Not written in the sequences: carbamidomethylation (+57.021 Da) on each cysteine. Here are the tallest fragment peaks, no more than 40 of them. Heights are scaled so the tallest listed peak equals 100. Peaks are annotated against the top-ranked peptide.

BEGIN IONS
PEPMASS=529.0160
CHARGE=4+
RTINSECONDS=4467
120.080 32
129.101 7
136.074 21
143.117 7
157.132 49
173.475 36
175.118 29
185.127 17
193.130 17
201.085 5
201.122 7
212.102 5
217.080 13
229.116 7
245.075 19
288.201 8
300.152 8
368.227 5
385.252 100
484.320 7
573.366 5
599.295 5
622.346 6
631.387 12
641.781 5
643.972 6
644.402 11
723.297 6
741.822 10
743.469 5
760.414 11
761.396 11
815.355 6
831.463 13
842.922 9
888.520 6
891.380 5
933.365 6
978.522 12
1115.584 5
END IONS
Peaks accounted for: {"175.12": "y1", "288.20": "y2", "385.25": "y3", "193.13": "y3^2", "484.32": "y4", "631.39": "y5", "831.46": "y7", "1115.58": "y9", "622.35": "y10^2", "761.40": "y12^2", "842.92": "y13^2", "185.13": "b2", "300.15": "b3", "641.78": "b10^2", "741.82": "b12^2", "815.36": "b13^2", "368.23": "y3-NH3", "157.13": "a2", "201.09": "internal AE", "201.12": "internal LD-CO", "217.08": "internal DE-CO", "229.12": "internal LD", "245.08": "internal DE", "120.08": "immonium F", "136.07": "immonium Y"}
Peptide call: ALDEYYDKHFAEFVPLR
Match probability: 99%
Other contenders: none found
PTMs: none | Monoisotopic mass: 2112.0316 Da | Matched intensity: 76% | Order taken from the database: A1-L2, Y6-D7, H9-F10, A11-E12

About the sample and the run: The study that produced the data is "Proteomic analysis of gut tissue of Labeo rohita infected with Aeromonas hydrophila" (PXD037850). Species of origin: Labeo rohita. Recorded for this sample: material: intestine tissue; treatment: vehicle (PBS injection); time: 48 hours post infection. Digest: trypsin. Peptides were fragmented with HCD and the spectra were recorded on Orbitrap Fusion.